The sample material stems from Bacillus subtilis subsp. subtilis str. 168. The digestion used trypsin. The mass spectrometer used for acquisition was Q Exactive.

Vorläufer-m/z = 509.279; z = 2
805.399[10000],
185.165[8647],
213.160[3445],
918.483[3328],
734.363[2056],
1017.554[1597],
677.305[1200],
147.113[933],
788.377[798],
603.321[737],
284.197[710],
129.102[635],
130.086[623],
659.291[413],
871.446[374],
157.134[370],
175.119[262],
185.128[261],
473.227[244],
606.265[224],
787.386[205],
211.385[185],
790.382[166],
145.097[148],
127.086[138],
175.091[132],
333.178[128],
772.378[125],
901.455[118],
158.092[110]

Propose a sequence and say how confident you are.
VLAMNRGEK
Assignment confidence: 0.99
Other candidates: -

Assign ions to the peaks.
805.40 = y7, 185.17 = a2, 213.16 = b2, 918.48 = y8, 734.36 = y6, 1017.55 = p, 147.11 = y1, 788.38 = y7-NH3, 603.32 = y5, 284.20 = b3, 129.10 = y1-H2O, 130.09 = y1-NH3, 871.45 = b8, 157.13 = int(LA-CO), 185.13 = int(LA), 473.23 = int(AMNR), 787.39 = y7-H2O, 333.18 = y3, 901.46 = y8-NH3

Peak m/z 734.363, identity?
The peak at m/z 734.363 is y6: the last 6 residues (MNRGEK), charge 1+.

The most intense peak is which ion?
mz=805.399; ion=y7; description=the last 7 residues (AMNRGEK), charge 1+

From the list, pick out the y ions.
y1, y3, y5, y6, y7 and y8.

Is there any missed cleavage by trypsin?
1 in total, after R6.